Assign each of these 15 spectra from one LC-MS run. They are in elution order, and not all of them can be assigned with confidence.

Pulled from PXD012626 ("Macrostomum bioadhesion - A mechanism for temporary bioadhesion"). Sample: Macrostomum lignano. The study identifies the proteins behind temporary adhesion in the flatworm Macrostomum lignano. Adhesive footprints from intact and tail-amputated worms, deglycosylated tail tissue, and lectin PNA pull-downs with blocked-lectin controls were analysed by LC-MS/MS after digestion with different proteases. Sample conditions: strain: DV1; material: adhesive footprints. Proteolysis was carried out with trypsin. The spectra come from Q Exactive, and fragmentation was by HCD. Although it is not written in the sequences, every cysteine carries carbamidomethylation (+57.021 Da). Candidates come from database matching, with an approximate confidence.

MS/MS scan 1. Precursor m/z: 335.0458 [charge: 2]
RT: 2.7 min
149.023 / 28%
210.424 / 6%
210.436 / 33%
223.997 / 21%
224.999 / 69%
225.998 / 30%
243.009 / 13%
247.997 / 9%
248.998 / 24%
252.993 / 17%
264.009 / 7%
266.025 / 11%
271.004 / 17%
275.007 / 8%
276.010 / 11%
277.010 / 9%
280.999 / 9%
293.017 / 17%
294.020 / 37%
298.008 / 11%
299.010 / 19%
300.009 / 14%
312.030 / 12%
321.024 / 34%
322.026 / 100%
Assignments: no assignments
Best candidate: unknown
Precursor neutral mass: 668.077 Da

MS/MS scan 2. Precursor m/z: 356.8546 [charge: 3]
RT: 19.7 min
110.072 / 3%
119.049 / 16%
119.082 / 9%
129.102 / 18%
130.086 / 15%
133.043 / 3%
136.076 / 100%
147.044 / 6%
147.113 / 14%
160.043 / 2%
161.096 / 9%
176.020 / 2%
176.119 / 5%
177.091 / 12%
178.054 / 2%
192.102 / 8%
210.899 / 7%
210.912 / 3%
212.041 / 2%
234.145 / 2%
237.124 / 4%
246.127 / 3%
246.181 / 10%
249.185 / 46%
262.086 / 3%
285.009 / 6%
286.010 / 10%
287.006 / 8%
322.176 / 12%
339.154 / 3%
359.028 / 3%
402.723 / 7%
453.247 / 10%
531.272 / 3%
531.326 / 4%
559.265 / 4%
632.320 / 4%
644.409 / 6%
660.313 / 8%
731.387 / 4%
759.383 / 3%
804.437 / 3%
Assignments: y(1)-H2O+ = 129.102, y(1)-NH3+ = 130.086, C(cam) immonium = 133.043, Y immonium = 136.076, y(1)+ = 147.113, a(2)+ = 237.124, y(2)+ = 246.181, internal TC = 262.086, b(5)-NH3++ = 339.154, y(6)++ = 402.723, y(7)++ = 453.247, internal TCIR = 531.272, y(4)+ = 531.326, internal CIRE = 559.265, y(5)+ = 644.409, y(6)+ = 804.437
Best candidate: YTCIREVK
Certainty: 0.98
Precursor neutral mass: 1067.542 Da

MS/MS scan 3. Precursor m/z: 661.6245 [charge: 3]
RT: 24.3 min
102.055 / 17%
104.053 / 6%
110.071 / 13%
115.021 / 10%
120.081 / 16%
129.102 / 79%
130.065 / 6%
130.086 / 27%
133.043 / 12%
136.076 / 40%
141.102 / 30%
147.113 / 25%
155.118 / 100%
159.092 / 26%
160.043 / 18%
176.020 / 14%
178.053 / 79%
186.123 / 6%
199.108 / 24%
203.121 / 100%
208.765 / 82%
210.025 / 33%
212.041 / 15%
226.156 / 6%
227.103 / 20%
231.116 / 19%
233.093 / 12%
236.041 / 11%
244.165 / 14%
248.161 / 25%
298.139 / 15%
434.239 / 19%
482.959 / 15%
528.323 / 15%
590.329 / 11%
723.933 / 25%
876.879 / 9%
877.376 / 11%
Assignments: E immonium = 102.055, M immonium = 104.053, y(1)-H2O+ = 129.102, y(1)-NH3+ = 130.086, C(cam) immonium = 133.043, y(1)+ = 147.113, W immonium = 159.092, a(2)+ = 203.121, b(2)+ = 231.116, y(2)+ = 248.161, y(3)+ = 434.239, y(5)+ = 590.329, y(15)++ = 876.879, y(15)++ M+1 = 877.376
Best candidate: VMESCNNKEGEDGVWTK
Certainty: 0.90
Precursor neutral mass: 1981.852 Da

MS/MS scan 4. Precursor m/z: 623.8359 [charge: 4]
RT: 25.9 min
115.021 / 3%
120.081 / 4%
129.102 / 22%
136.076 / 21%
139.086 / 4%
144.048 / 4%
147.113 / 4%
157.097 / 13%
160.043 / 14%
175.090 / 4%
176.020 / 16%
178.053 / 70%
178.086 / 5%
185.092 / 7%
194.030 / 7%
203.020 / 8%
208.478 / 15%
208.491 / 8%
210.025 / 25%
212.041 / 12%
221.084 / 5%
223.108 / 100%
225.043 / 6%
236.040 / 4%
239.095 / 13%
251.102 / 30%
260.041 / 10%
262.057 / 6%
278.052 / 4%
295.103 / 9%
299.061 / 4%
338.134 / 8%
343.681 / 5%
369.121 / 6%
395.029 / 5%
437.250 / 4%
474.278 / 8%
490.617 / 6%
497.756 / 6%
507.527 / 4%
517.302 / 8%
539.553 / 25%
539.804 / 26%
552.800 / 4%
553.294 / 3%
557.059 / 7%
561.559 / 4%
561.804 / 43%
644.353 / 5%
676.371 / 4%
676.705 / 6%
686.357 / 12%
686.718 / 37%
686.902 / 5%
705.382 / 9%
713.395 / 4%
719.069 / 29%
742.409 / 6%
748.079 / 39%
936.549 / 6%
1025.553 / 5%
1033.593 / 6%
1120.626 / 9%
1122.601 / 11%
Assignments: y(1)-H2O+ = 129.102, Y immonium = 136.076, y(1)+ = 147.113, internal SP-CO = 157.097, internal SP = 185.092, a(2)+ = 223.108, b(2)+ = 251.102, b(3)+ = 338.134, y(7)++ = 343.681, internal KPPN = 437.250, y(5)+ = 474.278, y(20)++++ = 539.553, y(20)++++ M+1 = 539.804, y(11)-H2O++ = 552.800, y(11)-NH3++ = 553.294, y(11)++ = 561.804, y(7)+ = 686.357, y(19)+++ = 686.718, y(20)+++ = 719.069, y(21)+++ = 748.079, y(10)+ = 1025.553, y(11)+ = 1122.601
Best candidate: SYSPPVRVPCVKPPNKPDGRGGK
Certainty: 0.90
Precursor neutral mass: 2491.314 Da

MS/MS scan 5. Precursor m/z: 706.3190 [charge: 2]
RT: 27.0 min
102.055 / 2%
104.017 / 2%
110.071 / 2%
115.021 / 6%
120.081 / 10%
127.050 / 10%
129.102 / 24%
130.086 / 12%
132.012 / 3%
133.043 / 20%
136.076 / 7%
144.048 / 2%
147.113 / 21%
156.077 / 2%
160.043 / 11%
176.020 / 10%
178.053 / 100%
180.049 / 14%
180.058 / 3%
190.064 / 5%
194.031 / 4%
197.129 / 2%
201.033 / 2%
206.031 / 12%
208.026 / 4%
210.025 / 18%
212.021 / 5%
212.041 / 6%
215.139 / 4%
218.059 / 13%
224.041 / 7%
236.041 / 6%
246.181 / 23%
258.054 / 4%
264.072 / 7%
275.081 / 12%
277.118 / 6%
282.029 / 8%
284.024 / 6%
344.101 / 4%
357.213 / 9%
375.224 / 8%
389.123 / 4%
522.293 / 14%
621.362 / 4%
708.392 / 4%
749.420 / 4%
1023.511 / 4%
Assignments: E immonium = 102.055, F immonium = 120.081, y(1)-H2O+ = 129.102, y(1)-NH3+ = 130.086, a(1)+ = 133.043, y(1)+ = 147.113, a(2)+ = 190.064, b(2)+ = 218.059, y(2)+ = 246.181, b(3)+ = 275.081, y(3)-H2O+ = 357.213, y(3)+ = 375.224, b(4)+ = 389.123, y(4)+ = 522.293, y(5)+ = 621.362, y(6)+ = 708.392, y(9)+ = 1023.511
Best candidate: CGGNSNNSVFEVK
Certainty: 0.99
Precursor neutral mass: 1410.623 Da

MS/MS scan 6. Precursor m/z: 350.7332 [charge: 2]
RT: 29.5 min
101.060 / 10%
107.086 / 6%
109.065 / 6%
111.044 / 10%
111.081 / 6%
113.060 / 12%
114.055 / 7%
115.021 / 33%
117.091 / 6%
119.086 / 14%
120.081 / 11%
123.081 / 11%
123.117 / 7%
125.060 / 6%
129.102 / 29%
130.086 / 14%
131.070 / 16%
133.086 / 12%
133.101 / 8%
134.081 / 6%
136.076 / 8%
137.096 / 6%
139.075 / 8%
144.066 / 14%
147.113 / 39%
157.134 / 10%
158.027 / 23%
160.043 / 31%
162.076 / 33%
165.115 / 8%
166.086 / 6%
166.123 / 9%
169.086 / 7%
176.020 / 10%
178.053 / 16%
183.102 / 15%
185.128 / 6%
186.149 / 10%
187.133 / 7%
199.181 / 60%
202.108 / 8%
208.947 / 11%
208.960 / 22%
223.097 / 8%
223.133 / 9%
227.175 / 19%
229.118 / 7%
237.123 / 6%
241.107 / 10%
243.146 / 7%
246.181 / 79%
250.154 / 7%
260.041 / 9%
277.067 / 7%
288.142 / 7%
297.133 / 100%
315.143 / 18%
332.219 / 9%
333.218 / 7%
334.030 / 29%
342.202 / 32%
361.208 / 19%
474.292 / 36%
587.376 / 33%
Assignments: a(2)+ = 199.181, b(2)+ = 227.175, y(4)+ = 361.208, y(5)+ = 474.292, y(6)+ = 587.376
Best candidate: LLIISAA
Certainty: 0.35
Next best: none of these, probability 0.65
Precursor neutral mass: 699.452 Da

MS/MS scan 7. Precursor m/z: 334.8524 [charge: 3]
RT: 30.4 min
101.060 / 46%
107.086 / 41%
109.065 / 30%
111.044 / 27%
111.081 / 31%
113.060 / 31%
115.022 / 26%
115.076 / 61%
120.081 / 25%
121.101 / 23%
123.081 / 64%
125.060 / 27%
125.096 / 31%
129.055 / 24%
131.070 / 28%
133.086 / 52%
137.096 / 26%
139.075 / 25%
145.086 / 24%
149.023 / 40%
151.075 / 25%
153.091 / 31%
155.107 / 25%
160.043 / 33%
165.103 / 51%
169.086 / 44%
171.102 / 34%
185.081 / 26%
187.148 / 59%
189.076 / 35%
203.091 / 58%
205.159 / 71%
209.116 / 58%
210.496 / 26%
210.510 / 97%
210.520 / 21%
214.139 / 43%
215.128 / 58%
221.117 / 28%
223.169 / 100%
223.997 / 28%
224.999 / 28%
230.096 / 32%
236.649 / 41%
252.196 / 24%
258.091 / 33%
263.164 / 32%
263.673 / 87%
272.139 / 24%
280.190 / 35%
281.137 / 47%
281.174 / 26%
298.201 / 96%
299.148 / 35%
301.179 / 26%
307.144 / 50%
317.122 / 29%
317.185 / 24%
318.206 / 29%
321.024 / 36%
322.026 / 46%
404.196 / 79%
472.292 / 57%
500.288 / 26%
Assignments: no assignments
Best candidate: no confident match
Precursor neutral mass: 1001.535 Da

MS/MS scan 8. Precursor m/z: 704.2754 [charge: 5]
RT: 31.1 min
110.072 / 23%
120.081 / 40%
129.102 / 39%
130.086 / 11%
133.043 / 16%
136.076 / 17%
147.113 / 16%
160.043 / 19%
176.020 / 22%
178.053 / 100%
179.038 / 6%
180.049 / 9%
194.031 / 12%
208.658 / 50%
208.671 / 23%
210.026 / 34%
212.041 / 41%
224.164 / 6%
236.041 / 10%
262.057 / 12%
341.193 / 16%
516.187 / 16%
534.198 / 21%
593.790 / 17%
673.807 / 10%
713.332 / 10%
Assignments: H immonium = 110.072, F immonium = 120.081, y(1)-H2O+ = 129.102, y(1)-NH3+ = 130.086, a(1)+ = 133.043, y(1)+ = 147.113, y(3)+ = 341.193, b(5)-H2O+ = 516.187, b(5)+ = 534.198, y(10)++ = 593.790, y(11)++ = 673.807
Best candidate: CGTNTVDDDCGTHCVDGCFCPSGRFWDGHK
Certainty: 0.60
Next best: none of these, probability 0.40
Precursor neutral mass: 3516.341 Da

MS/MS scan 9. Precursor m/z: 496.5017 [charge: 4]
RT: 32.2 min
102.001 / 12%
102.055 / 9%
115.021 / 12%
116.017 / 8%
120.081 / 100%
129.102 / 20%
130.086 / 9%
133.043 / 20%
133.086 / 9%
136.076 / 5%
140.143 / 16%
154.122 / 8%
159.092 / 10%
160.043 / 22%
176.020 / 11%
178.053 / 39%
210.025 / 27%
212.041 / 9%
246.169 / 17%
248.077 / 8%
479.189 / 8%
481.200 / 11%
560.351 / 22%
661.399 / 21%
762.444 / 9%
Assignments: E immonium = 102.055, F immonium = 120.081, y(1)-H2O+ = 129.102, y(1)-NH3+ = 130.086, a(1)+ = 133.043, W immonium = 159.092, b(8)++ = 481.200, y(5)+ = 560.351, y(6)+ = 661.399, y(7)+ = 762.444
Best candidate: CGGTWRNEIFTTGLRSK
Certainty: 0.90
Precursor neutral mass: 1981.978 Da

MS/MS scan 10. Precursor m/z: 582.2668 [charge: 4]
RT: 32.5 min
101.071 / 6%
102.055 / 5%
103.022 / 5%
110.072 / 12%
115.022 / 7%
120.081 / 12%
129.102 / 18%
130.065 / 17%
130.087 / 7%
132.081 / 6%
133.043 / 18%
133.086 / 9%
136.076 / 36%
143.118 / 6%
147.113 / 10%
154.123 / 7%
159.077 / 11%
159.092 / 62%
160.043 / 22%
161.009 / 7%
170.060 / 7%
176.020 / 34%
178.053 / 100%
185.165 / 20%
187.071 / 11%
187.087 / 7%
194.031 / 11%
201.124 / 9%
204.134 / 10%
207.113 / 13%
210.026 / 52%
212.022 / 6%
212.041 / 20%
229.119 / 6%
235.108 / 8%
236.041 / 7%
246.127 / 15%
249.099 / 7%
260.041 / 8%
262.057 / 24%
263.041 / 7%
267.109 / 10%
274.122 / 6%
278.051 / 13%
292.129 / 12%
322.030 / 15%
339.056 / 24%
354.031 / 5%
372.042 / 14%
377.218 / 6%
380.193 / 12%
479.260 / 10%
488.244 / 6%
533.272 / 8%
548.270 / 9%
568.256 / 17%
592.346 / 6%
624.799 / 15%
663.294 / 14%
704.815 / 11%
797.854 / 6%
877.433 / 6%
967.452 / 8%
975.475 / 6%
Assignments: Q immonium = 101.071, H immonium = 110.072, y(1)-H2O+ = 129.102, y(1)-NH3+ = 130.087, C(cam) immonium = 133.043, Y immonium = 136.076, y(1)+ = 147.113, W immonium = 159.092, y(2)+ = 204.134, a(2)+ = 207.113, b(2)+ = 235.108, b(3)+ = 292.129, y(9)++ = 488.244, b(5)+ = 533.272, y(10)++ = 568.256, y(11)++ = 624.799, y(12)++ = 704.815, y(13)++ = 797.854, y(9)+ = 975.475
Best candidate: YAGLQAGAWCLCGNSYGRHGK
Certainty: 0.90
Precursor neutral mass: 2325.038 Da

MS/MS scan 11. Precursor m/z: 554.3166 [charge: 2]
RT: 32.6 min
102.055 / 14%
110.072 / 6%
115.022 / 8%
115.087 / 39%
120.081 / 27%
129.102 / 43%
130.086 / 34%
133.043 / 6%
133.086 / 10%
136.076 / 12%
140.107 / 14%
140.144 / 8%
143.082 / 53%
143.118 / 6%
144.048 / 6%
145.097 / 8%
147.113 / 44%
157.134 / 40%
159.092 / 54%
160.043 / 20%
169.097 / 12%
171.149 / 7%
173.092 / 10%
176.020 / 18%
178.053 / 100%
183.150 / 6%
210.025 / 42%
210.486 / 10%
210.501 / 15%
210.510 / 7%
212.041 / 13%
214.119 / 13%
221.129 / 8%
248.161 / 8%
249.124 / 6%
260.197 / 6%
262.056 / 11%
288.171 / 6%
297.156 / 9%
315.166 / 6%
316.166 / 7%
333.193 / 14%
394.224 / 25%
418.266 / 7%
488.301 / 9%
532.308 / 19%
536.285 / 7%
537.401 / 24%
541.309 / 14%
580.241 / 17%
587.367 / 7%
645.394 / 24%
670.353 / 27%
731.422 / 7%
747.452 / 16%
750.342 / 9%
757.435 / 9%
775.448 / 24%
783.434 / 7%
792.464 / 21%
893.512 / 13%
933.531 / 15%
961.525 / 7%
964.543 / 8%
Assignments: a(2)+ = 115.087, F immonium = 120.081, y(1)-H2O+ = 129.102, y(1)-NH3+ = 130.086, b(2)+ = 143.082, y(1)+ = 147.113, b(3)+ = 214.119, y(2)+ = 260.197, b(4)-H2O+ = 297.156, b(4)+ = 315.166, y(4)+ = 418.266, y(5)+ = 532.308, y(6)+ = 645.394, y(7)+ = 792.464, y(8)+ = 893.512, y(9)+ = 964.543
Best candidate: AAATFLNSAIK as its M+1 isotope
Certainty: 0.90
Precursor neutral mass: 1106.619 Da (M+1 peak)

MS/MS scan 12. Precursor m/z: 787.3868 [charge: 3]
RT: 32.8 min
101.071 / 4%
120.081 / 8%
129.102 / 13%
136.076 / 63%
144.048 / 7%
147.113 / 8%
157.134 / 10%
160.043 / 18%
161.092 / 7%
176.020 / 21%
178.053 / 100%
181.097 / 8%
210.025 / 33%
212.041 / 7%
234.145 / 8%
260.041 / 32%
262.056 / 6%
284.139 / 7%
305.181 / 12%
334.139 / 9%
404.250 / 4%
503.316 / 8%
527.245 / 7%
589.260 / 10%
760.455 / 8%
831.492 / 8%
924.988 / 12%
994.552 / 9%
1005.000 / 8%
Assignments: y(1)-H2O+ = 129.102, Y immonium = 136.076, y(1)+ = 147.113, a(2)+ = 161.092, y(2)+ = 234.145, y(3)+ = 305.181, b(3)-H2O+ = 334.139, y(4)+ = 404.250, y(5)+ = 503.316, y(8)+ = 760.455, y(9)+ = 831.492, y(18)++ = 924.988, y(10)+ = 994.552, y(19)++ = 1005.000
Best candidate: STYCGGAWRNNVYATGVVVASK
Certainty: 0.90
Precursor neutral mass: 2359.139 Da

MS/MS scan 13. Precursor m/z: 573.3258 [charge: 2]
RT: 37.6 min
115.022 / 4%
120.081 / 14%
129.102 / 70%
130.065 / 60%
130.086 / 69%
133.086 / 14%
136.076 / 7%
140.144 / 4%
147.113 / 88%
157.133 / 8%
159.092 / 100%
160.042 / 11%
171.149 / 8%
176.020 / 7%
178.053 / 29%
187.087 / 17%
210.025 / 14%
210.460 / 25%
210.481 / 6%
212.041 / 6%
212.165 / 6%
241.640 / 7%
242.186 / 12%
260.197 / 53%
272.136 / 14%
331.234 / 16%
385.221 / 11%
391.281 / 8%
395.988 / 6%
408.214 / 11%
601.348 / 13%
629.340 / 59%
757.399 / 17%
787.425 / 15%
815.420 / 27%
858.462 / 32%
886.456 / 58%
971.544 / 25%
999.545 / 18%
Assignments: F immonium = 120.081, y(1)-H2O+ = 129.102, y(1)-NH3+ = 130.086, y(1)+ = 147.113, W immonium = 159.092, b(4)++ = 241.640, y(2)-H2O+ = 242.186, y(2)+ = 260.197, b(2)+ = 272.136, y(3)+ = 331.234, b(3)+ = 385.221, b(6)++ = 408.214, a(5)+ = 601.348, b(5)+ = 629.340, a(6)+ = 787.425, b(6)+ = 815.420, a(7)+ = 858.462, b(7)+ = 886.456, y(8)-H2O+ = 971.544, b(8)+ = 999.545
Best candidate: RDLPFWALK
Certainty: 0.98
Precursor neutral mass: 1144.637 Da

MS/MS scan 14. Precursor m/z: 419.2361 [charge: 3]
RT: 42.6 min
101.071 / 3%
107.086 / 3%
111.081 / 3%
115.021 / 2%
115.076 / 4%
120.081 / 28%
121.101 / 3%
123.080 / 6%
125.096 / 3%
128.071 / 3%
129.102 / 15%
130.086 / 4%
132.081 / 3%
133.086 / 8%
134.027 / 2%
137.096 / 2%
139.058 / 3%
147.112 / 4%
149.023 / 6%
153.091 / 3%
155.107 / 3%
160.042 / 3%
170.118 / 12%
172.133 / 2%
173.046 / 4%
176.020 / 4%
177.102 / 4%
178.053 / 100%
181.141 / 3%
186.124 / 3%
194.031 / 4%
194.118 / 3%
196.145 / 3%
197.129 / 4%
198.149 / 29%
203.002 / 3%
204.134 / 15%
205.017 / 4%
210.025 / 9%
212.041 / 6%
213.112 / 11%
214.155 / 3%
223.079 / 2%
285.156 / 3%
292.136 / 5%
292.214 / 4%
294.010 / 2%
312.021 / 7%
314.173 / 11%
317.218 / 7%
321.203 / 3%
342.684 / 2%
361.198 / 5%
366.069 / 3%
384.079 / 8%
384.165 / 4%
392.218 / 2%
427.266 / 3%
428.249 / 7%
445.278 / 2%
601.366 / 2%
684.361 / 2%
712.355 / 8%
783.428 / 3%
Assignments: Q immonium = 101.071, F immonium = 120.081, y(1)-H2O+ = 129.102, y(1)-NH3+ = 130.086, y(1)+ = 147.112, a(2)+ = 177.102, y(2)-H2O+ = 186.124, y(2)+ = 204.134, internal GVQ = 285.156, y(3)+ = 317.218, b(3)+ = 361.198, y(4)-H2O+ = 427.266, y(4)-NH3+ = 428.249, y(4)+ = 445.278, y(6)+ = 601.366, a(6)+ = 684.361, b(6)+ = 712.355
Best candidate: GFRFFGVQIGK
Certainty: 0.99
Precursor neutral mass: 1254.686 Da

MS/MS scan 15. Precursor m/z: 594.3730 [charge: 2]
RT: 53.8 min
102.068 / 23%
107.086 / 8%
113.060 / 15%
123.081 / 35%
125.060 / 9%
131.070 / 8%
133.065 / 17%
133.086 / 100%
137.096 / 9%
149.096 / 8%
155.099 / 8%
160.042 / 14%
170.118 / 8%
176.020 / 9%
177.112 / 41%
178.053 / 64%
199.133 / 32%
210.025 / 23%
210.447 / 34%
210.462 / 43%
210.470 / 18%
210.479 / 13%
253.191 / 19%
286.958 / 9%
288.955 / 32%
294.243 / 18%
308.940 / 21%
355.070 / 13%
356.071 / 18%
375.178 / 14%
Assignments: no assignments
Best candidate: unassigned
Precursor neutral mass: 1186.731 Da